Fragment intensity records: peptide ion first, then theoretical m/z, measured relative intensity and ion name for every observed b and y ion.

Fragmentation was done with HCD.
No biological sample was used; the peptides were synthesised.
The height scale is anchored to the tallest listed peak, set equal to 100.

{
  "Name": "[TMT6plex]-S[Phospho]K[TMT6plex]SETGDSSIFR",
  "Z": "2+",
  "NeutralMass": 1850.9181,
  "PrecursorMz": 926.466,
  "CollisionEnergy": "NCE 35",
  "ions": [[175.119,31,"y1"],[322.187,6,"y2"],[397.169,2,"b1"],[435.271,3,"y3"],[522.303,4,"y4"],[609.336,100,"y5"],[622.302,2,"b7 2+"],[724.362,2,"y6"],[728.386,11,"y11 2+"],[781.384,10,"y7"],[882.432,14,"y8"],[1011.474,3,"y9"],[1098.506,7,"y10"],[1455.764,3,"y11"]]
}

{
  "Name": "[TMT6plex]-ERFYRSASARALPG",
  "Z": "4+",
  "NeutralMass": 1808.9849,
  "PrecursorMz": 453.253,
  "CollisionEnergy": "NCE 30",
  "ions": [[173.092,100,"y2"],[258.161,13,"b2 2+"],[286.176,1,"y3"],[327.854,16,"b5 3+"],[331.695,3,"b3 2+"],[356.864,7,"b6 3+"],[359.213,7,"b1"],[380.543,4,"b7 3+"],[409.554,4,"b8 3+"],[413.226,3,"b4 2+"],[433.233,4,"b9 3+"],[484.600,18,"y13 3+"],[485.267,21,"b10 3+"],[493.281,3,"y10 2+"],[508.946,12,"b11 3+"],[546.641,16,"b12 3+"],[574.812,5,"y11 2+"],[648.346,14,"y12 2+"],[649.346,7,"b9 2+"],[671.383,5,"y7"],[742.421,5,"y8"]]
}

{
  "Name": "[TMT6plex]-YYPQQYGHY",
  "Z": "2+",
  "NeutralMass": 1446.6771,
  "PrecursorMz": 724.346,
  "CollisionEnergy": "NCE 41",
  "ions": [[319.140,20,"y2"],[376.162,7,"y3"],[393.234,60,"b1"],[539.225,3,"y4"],[556.297,100,"b2"],[653.350,5,"b3"],[781.408,28,"b4"],[909.467,17,"b5"],[1072.530,4,"b6"],[1129.552,3,"b7"]]
}

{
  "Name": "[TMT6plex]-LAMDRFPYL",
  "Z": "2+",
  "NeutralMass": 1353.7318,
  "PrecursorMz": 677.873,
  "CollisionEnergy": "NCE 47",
  "ions": [[132.102,5,"y1"],[295.165,38,"y2"],[343.254,75,"b1"],[392.218,28,"y3"],[408.734,21,"b5 2+"],[414.291,100,"b2"],[539.286,3,"y4"],[545.332,46,"b3"],[660.359,83,"b4"],[695.388,20,"y5"],[1012.492,9,"y8"]]
}

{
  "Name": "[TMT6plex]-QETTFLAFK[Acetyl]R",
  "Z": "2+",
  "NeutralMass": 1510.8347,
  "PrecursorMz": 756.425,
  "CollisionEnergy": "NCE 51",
  "ions": [[175.119,100,"y1"],[345.224,12,"y2"],[358.229,73,"b1"],[487.271,66,"b2"],[492.293,4,"y3"],[563.330,5,"y4"],[588.319,51,"b3"],[676.414,4,"y5"],[689.367,52,"b4"],[836.435,21,"b5"],[949.519,4,"b6"]]
}

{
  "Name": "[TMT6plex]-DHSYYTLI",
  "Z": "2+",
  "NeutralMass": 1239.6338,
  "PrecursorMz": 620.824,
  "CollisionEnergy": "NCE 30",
  "ions": [[132.102,8,"y1"],[245.186,31,"y2"],[345.197,4,"b1"],[346.234,4,"y3"],[366.679,62,"b4 2+"],[448.211,77,"b5 2+"],[482.256,12,"b2"],[498.735,100,"b6 2+"],[555.277,19,"b7 2+"],[569.288,23,"b3"],[732.351,35,"b4"],[895.415,23,"b5"],[996.462,19,"b6"]]
}

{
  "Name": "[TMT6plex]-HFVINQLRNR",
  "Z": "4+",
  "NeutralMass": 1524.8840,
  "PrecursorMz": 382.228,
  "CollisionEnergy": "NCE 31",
  "ions": [[175.119,8,"y1"],[184.118,12,"b1 2+"],[257.652,7,"b2 2+"],[279.677,1,"y4 2+"],[289.162,4,"y2"],[307.187,3,"b3 2+"],[343.706,3,"y5 2+"],[367.229,75,"b1"],[400.728,31,"y6 2+"],[457.270,100,"y7 2+"],[506.804,45,"y8 2+"],[514.298,28,"b2"],[541.321,6,"b7 2+"],[580.338,14,"y9 2+"],[613.366,8,"b3"],[800.449,2,"y6"]]
}

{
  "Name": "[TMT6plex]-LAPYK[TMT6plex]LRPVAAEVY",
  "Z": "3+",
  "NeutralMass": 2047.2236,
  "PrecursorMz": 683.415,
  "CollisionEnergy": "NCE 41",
  "ions": [[182.081,92,"y1"],[281.150,22,"y2"],[343.254,100,"b1"],[414.291,74,"b2"],[511.344,2,"b3"],[516.336,40,"b5 2+"],[572.878,12,"b6 2+"],[650.929,8,"b7 2+"],[674.407,3,"b4"],[748.990,5,"b9 2+"],[784.508,13,"b10 2+"],[817.977,7,"y12 2+"],[820.027,14,"b11 2+"],[853.496,5,"y13 2+"],[884.548,32,"b12 2+"],[904.489,1,"y8"],[1017.573,2,"y9"]]
}